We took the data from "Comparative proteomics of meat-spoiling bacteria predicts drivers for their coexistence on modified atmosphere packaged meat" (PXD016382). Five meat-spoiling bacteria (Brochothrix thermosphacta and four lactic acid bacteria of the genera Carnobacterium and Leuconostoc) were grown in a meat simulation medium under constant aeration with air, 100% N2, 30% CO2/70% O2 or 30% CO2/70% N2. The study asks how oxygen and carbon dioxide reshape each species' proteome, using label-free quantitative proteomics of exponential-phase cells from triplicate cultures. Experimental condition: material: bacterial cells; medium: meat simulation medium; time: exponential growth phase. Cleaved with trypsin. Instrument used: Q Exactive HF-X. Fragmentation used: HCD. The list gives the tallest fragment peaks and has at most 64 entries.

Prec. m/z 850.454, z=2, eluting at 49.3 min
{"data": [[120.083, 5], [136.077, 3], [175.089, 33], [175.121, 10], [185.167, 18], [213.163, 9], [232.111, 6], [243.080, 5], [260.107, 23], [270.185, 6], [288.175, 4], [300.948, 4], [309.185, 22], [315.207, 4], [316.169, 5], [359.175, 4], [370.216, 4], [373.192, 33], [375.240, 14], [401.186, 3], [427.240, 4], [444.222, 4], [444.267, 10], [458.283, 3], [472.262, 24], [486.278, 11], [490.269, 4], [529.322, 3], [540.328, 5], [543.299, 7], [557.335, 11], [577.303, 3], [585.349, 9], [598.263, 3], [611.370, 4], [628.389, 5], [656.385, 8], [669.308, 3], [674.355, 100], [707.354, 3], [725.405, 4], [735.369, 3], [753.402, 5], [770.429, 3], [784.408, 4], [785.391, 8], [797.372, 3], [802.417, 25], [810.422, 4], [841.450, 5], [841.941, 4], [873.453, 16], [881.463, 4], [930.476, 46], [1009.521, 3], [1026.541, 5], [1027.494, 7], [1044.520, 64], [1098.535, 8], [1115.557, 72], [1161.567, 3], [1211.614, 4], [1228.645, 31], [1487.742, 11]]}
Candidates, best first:
1. VLGW(+15.99)LANGAQPSDTVR (strong)
Theoretical neutral mass: 1698.8689 Da; Explained intensity: 81%; Cleavages seen: 13 of 15; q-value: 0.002; Protein match: Small ribosomal subunit protein bS16 (rpsP, A0AAW9K9C2); Observed mass: 1698.893 Da; Residues whose order the peaks leave open: V1-L2, T14-V15
Peak annotations: [(175.121, "y1"), (375.240, "y3"), (490.269, "y4"), (577.303, "y5"), (674.355, "y6"), (802.417, "y7"), (873.453, "y8"), (930.476, "y9"), (1044.520, "y10"), (1115.557, "y11"), (1228.645, "y12"), (1487.742, "y14"), (213.163, "b2"), (270.185, "b3"), (472.262, "b4"), (585.349, "b5"), (656.385, "b6"), (770.429, "b7"), (1026.541, "b10"), (784.408, "y7-18"), (785.391, "y7-17"), (1027.494, "y10-17"), (1098.535, "y11-17"), (1211.614, "y12-17"), (707.354, "y13-17^2+"), (735.369, "y14-18^2+"), (753.402, "b7-17"), (810.422, "b8-17"), (881.463, "b9-17"), (1009.521, "b10-17"), (185.167, "a2"), (444.267, "a4"), (628.389, "a6"), (841.450, "p-18^2+"), (841.941, "p-17^2+"), (232.111, "internal GW(+15.99)-28"), (260.107, "internal GW(+15.99)"), (288.175, "internal W(+15.99)L-28"), (316.169, "internal W(+15.99)L"), (373.192, "internal LGW(+15.99)"), (486.278, "internal LGW(+15.99)L")]